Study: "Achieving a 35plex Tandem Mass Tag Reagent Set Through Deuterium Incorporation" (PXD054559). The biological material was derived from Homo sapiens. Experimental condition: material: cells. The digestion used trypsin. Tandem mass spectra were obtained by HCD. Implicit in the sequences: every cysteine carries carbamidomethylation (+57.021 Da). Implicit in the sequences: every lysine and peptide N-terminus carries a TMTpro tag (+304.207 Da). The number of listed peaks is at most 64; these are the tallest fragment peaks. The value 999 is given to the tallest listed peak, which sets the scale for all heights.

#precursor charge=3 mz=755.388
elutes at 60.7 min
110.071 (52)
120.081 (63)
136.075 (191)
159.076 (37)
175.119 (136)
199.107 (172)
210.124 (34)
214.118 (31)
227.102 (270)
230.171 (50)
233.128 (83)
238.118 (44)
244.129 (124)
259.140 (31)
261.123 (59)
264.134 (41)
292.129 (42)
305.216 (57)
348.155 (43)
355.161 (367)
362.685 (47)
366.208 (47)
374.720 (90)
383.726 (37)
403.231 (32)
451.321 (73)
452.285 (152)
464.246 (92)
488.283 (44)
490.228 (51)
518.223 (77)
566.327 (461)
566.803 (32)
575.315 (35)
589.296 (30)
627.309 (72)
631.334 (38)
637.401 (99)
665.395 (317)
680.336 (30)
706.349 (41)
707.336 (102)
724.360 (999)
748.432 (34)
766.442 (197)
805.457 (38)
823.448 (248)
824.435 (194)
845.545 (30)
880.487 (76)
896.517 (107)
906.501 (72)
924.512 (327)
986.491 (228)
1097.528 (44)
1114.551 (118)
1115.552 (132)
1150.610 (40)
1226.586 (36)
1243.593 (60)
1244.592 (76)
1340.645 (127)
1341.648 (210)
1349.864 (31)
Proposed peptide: FNVTGTPEQYVPYSTTR, 99%
PTMs: only the fixed ones | Formula: C96[13C]7H155N23[15N]2O32 | Calculated mass: 2263.1446 Da | Intensity explained: 77% | From protein: NADH dehydrogenase [ubiquinone] 1 alpha subcomplex subunit 12 (NDUFA12, Q9UI09) | Protein positions: 115-131 | Species: Homo sapiens | Precursor neutral mass: 2263.142 Da | Residues the ladder does not order: G5-T6, Y10-V11, S14-T16
Ions assigned:
110.071 (52) unassigned
120.081 (63) Imm-F
136.075 (191) Imm-Y
159.076 (37) int TG
175.119 (136) y1
199.107 (172) int TP
210.124 (34) unassigned
214.118 (31) int NV
227.102 (270) int PE
230.171 (50) unassigned
233.128 (83) int PY-CO
238.118 (44) unassigned
244.129 (124) unassigned
259.140 (31) y2-NH3
261.123 (59) int PY
264.134 (41) int QY-CO
292.129 (42) int QY
305.216 (57) tag ion
348.155 (43) int PYS
355.161 (367) int PEQ
362.685 (47) y6 2+
366.208 (47) unassigned
374.720 (90) unassigned
383.726 (37) unassigned
403.231 (32) unassigned
451.321 (73) unassigned
452.285 (152) b1
464.246 (92) y4
488.283 (44) unassigned
490.228 (51) unassigned
518.223 (77) int PEQY
566.327 (461) b2
566.803 (32) unassigned
575.315 (35) unassigned
589.296 (30) unassigned
627.309 (72) y5
631.334 (38) unassigned
637.401 (99) a3
665.395 (317) b3
680.336 (30) unassigned
706.349 (41) y6-H2O
707.336 (102) y6-NH3
724.360 (999) y6
748.432 (34) b4-H2O
766.442 (197) b4
805.457 (38) b5-H2O
823.448 (248) unassigned
824.435 (194) unassigned
845.545 (30) unassigned
880.487 (76) unassigned
896.517 (107) a6
906.501 (72) b6-H2O
924.512 (327) b6
986.491 (228) y8
1097.528 (44) y9-NH3
1114.551 (118) y9
1115.552 (132) y9 isotope
1150.610 (40) b8
1226.586 (36) unassigned
1243.593 (60) y10
1244.592 (76) y10 isotope
1340.645 (127) y11
1341.648 (210) unassigned
1349.864 (31) unassigned